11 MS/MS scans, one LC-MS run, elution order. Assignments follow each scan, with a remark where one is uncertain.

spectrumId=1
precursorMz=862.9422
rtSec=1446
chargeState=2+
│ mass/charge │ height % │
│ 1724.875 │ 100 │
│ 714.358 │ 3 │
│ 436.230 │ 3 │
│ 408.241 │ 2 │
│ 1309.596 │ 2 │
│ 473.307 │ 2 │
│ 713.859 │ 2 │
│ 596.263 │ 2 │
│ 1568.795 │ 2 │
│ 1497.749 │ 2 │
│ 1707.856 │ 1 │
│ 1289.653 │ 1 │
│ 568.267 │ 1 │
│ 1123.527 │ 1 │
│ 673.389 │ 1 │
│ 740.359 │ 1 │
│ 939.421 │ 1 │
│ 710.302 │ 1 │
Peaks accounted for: 473.307 [y5], 673.389 [y7], 1289.653 [y13], 713.859 [y14++], 1497.749 [y15], 1568.795 [y16], 436.230 [b5], 596.263 [b6], 710.302 [b8], 939.421 [b10], 1123.527 [b12], 1309.596 [b14], 740.359 [b16++], 568.267 [a6], 1724.875 [parent], 714.358 [y14++ 13C]
Putative peptide: GVAAHC[Carbamidomethyl]GGQTIAEGVAVK
Probability correct: 0.99
Residues whose order the peaks leave open: G1-V2, Q9-T10, V15-A16, V17-K18

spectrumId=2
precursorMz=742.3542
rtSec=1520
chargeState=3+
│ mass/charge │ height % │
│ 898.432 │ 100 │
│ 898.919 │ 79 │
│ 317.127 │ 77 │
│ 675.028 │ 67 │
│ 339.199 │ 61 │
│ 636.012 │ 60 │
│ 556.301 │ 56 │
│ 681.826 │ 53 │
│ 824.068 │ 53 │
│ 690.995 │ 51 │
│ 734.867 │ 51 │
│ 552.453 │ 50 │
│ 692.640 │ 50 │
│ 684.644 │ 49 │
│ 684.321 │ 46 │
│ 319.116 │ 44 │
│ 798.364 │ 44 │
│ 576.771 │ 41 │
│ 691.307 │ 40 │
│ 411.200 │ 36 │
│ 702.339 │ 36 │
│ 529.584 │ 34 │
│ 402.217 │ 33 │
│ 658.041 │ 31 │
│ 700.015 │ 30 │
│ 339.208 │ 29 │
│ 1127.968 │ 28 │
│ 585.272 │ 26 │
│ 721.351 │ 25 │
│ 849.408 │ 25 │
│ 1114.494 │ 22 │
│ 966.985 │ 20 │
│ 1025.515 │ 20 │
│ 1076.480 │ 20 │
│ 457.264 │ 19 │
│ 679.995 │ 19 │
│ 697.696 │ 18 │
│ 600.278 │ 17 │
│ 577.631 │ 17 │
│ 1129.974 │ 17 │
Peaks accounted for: 411.200 [y8++], 585.272 [y12++], 684.321 [y14++], 898.432 [y18++], 317.127 [b3]
Putative peptide: VGC[Carbamidomethyl]ITNNVPTGHGPGMAQSAEK
Probability correct: 0.60

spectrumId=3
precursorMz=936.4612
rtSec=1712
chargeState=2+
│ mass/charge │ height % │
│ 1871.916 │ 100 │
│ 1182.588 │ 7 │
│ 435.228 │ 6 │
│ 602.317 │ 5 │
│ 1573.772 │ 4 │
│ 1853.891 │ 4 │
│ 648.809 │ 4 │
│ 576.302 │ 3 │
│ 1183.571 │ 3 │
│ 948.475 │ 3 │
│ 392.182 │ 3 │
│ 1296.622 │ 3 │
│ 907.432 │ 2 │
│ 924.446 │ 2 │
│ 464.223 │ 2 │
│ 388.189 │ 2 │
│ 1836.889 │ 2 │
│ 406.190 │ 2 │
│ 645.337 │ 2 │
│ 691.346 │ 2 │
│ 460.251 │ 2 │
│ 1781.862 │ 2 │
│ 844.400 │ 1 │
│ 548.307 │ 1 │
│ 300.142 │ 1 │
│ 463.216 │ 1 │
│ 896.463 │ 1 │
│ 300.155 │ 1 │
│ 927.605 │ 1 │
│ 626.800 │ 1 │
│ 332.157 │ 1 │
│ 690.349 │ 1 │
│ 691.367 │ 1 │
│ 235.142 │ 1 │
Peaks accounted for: 406.190 [y4], 602.317 [y6], 948.475 [y10], 1182.588 [y12], 1296.622 [y13], 648.809 [y13++], 844.400 [y16++], 300.155 [b3], 463.216 [b4], 576.302 [b5], 690.349 [b6], 924.446 [b8], 388.189 [y4-H2O], 907.432 [b8-NH3], 626.800 [b12-H2O++], 548.307 [a5], 896.463 [a8], 1871.916 [parent], 392.182 [internal IDY]
Putative peptide: AIDYLNPHGTSTPVGDSK
Probability correct: 0.90
Residues whose order the peaks leave open: A1-I2, P7-H8, G9-T12, P13-V14, G15-K18

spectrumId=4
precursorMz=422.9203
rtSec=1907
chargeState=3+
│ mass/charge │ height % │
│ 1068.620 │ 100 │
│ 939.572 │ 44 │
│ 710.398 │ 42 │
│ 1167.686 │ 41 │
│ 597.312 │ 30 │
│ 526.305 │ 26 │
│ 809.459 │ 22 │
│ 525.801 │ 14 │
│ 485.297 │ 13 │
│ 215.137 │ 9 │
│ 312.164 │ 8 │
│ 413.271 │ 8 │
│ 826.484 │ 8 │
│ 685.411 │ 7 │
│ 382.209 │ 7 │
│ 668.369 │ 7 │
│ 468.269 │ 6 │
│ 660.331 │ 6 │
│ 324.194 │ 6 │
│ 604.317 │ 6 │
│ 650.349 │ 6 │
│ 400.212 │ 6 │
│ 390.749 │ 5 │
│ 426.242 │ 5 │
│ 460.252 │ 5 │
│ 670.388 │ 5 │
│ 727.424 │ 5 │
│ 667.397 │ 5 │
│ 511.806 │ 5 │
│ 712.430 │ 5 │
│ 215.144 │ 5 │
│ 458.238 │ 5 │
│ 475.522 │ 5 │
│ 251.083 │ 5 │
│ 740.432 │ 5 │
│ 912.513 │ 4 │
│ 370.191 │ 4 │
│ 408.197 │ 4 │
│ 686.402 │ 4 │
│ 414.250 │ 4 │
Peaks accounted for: 485.297 [y4], 727.424 [y6], 826.484 [y7], 939.572 [y8], 1068.620 [y9], 1167.686 [y10], 312.164 [y3-NH3], 468.269 [y4-NH3], 597.312 [y5-NH3], 710.398 [y6-NH3], 809.459 [y7-NH3], 525.801 [y9-H2O++], 526.305 [y9-NH3++]
Putative peptide: VVELVLERPGR
Probability correct: 0.99
Residues whose order the peaks leave open: L6-E7, R8-R11

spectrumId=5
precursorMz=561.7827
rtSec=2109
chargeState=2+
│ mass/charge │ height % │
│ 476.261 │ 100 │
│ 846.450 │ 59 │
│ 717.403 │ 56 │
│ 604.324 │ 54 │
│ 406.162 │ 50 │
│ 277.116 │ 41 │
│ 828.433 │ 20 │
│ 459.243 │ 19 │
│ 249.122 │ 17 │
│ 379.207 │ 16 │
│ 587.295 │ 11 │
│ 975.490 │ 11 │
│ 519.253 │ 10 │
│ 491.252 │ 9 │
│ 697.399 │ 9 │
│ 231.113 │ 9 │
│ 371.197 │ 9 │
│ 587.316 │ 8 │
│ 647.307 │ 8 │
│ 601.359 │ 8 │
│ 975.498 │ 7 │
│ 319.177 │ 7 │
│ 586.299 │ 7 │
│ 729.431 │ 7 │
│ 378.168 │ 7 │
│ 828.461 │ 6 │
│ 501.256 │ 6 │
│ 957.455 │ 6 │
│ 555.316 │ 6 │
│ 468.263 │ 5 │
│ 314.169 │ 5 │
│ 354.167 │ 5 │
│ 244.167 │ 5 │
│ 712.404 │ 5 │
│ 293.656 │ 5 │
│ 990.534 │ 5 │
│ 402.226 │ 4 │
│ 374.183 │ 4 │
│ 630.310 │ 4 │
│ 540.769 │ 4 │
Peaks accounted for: 379.207 [y3], 476.261 [y4], 604.324 [y5], 717.403 [y6], 846.450 [y7], 975.490 [y8], 277.116 [b2], 406.162 [b3], 519.253 [b4], 647.307 [b5], 459.243 [y4-NH3], 587.295 [y5-NH3], 828.433 [y7-H2O], 249.122 [a2], 378.168 [a3], 491.252 [a4]
Putative peptide: FEELQPFGR
Probability correct: 0.99
Residues whose order the peaks leave open: F7-R9

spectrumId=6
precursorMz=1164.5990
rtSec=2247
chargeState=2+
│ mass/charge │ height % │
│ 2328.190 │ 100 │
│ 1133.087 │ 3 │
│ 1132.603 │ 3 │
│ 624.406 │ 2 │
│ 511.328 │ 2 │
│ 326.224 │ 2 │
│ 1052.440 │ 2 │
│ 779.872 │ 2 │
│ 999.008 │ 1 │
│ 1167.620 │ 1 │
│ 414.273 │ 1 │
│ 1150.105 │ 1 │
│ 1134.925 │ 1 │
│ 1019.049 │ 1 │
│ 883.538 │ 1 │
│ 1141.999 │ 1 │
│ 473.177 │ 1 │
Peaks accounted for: 414.273 [y4], 511.328 [y5], 624.406 [y6], 883.538 [y9], 1132.603 [parent-CH4SO++], 2328.190 [parent]
Putative peptide: VEIVSM[Oxidation]NHGFTVDTASLPAPVK
Probability correct: 0.60

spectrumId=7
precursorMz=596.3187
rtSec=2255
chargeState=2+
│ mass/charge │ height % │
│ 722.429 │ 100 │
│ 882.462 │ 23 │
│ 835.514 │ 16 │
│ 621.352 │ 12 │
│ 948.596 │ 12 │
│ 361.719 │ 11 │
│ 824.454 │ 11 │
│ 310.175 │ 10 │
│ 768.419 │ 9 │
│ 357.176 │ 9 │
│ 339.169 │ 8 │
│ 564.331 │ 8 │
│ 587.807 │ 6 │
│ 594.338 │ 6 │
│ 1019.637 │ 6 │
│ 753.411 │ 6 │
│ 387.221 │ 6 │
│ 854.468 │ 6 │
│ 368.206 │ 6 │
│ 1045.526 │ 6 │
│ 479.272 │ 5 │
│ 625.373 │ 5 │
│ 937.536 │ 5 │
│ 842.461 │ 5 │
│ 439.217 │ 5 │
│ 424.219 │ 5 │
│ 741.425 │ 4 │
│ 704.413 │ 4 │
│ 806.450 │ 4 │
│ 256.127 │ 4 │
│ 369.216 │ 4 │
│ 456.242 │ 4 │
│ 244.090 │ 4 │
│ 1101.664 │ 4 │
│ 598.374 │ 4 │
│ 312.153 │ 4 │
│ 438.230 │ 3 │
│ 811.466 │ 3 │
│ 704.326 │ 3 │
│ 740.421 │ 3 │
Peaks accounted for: 310.175 [y2], 424.219 [y3], 564.331 [b4], 621.352 [b5], 768.419 [b6], 882.462 [b7], 1045.526 [b8], 740.421 [a6], 854.468 [a7], 587.807 [parent-NH3++]
Putative peptide: RFFLGFNYK
Probability correct: 0.99
Residues whose order the peaks leave open: R1-L4

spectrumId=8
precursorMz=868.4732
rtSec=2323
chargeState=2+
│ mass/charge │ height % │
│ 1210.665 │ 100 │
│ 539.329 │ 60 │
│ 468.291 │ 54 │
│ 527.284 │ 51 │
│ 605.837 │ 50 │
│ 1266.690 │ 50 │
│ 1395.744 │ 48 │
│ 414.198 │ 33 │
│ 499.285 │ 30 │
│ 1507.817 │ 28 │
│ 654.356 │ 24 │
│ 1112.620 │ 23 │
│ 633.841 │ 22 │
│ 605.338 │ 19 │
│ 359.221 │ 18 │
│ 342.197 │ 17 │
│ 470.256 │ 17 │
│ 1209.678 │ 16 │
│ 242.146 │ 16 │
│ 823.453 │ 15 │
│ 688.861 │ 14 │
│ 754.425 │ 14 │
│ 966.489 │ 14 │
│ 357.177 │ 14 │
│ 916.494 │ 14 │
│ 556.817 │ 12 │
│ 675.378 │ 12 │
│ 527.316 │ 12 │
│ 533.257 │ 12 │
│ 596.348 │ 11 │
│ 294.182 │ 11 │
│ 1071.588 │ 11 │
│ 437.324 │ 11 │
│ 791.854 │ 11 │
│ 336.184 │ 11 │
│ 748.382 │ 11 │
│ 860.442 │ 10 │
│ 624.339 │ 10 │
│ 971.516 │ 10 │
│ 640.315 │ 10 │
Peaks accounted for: 468.291 [y4], 539.329 [y5], 654.356 [y6], 916.494 [y8], 1112.620 [y10], 556.817 [y10++], 1209.678 [y11], 605.338 [y11++], 1266.690 [y12], 633.841 [y12++], 1507.817 [y14], 754.425 [y14++], 342.197 [b3], 470.256 [b4], 527.284 [b5], 624.339 [b6], 499.285 [y9-H2O++], 688.861 [y13-H2O++], 966.489 [b9-NH3], 294.182 [internal PPV], 357.177 [internal DIQ], 414.198 [internal DIQG]
Putative peptide: IDIQGPPVYVDAPPVR
Probability correct: 0.99
Residues whose order the peaks leave open: I1-D2, P7-V8, Y9-V10, P13-R16

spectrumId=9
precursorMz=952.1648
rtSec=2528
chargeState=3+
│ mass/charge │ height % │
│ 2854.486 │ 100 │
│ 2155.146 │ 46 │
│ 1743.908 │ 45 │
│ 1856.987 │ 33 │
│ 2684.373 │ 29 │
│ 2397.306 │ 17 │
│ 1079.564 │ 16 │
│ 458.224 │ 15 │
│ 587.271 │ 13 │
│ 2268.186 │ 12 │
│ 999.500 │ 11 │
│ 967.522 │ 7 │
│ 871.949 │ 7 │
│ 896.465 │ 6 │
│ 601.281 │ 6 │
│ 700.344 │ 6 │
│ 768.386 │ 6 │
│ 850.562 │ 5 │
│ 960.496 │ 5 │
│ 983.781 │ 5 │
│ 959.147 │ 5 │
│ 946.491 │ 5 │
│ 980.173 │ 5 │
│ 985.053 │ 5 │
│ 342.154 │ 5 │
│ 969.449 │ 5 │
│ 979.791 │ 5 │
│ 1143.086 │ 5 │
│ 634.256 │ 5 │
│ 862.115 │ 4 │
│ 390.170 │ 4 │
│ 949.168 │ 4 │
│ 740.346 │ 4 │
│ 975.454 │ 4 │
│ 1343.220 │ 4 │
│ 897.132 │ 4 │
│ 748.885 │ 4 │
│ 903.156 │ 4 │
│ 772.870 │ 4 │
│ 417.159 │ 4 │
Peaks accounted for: 871.949 [y17++], 985.053 [y19++], 2155.146 [y21], 2268.186 [y22], 2397.306 [y23], 2684.373 [y26], 458.224 [b5], 587.271 [b6], 700.344 [b7], 999.500 [b10], 946.491 [parent-NH3+++], 2854.486 [parent], 417.159 [internal TGEE]
Putative peptide: AVTGEELDAILPLAAGGPVHMHVAEQTK
Probability correct: 0.90
Residues whose order the peaks leave open: A1-V2, T3-E5, D8-A9, P12-K28

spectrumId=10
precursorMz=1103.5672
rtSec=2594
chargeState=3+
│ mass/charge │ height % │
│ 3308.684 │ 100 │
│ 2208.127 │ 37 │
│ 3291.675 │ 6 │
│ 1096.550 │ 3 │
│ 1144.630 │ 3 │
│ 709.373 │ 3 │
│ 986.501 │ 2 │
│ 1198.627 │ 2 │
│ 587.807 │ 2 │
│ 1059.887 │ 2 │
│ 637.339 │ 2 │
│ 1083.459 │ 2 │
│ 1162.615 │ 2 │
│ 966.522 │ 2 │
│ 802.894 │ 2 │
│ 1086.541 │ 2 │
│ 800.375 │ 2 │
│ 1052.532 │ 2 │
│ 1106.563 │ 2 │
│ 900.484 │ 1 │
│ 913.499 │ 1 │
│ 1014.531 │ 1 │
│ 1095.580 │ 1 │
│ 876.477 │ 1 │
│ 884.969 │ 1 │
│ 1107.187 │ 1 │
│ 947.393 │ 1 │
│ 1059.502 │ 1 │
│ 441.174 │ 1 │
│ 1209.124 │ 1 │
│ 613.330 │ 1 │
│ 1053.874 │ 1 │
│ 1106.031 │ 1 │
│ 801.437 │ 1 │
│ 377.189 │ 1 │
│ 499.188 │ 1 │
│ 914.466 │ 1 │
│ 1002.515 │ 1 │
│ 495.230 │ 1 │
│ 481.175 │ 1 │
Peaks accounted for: 800.375 [y6], 1059.887 [y29+++], 1198.627 [b23++], 3308.684 [parent]
Putative peptide: MADVLRPLGYGVVDEPEGADLVVLNTC[Carbamidomethyl]HIR
Probability correct: 0.60

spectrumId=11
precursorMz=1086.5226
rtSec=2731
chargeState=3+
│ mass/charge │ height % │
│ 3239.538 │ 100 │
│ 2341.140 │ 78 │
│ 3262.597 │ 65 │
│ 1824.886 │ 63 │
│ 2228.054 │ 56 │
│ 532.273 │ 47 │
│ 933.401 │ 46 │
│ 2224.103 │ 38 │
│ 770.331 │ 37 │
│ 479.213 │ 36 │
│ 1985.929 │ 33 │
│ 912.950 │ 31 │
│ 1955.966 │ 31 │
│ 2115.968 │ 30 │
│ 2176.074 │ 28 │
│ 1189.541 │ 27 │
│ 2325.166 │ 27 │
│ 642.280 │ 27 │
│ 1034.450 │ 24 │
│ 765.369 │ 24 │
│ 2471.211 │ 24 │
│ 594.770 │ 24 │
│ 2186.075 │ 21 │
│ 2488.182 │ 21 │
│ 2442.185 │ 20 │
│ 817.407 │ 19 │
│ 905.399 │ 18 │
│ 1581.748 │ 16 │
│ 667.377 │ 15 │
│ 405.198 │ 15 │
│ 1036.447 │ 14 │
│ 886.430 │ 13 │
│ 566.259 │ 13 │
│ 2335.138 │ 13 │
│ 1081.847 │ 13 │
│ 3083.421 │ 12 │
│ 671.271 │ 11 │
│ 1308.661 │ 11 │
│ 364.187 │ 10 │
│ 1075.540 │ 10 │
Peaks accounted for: 532.273 [y4], 566.259 [y9++], 594.770 [y10++], 2325.166 [y22], 2488.182 [y23], 1308.661 [y25++], 364.187 [b3], 479.213 [b4], 642.280 [b5], 770.331 [b7], 933.401 [b8], 1034.450 [b9], 1955.966 [b19], 2224.103 [b22], 3083.421 [b29], 2471.211 [y23-NH3], 1581.748 [b15-H2O], 1824.886 [b18-H2O], 2335.138 [b23-NH3], 905.399 [a8]
Putative peptide: SYLDYGAYTPVQVAAATALNGPQDC[Carbamidomethyl]VDEIR
Probability correct: 0.90
Residues whose order the peaks leave open: S1-L3, G6-A7, P10-L19, Q23-V26, D27-I29
Looks chimeric with: LREGVEM[Oxidation]IMPGDNAELDVELITPIAMEEK, 3+, precursor 1086.87. Ions: 405.198 [y3], 817.407 [y7], 1985.929 [b18], 2228.054 [b20], 2341.140 [b21], 2442.185 [b22]

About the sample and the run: Sample: Caulobacter vibrioides NA1000. Sample details: strain: NA1000; material: whole cells. The proteins underwent trypsin digestion. Analysis was carried out on timsTOF Pro.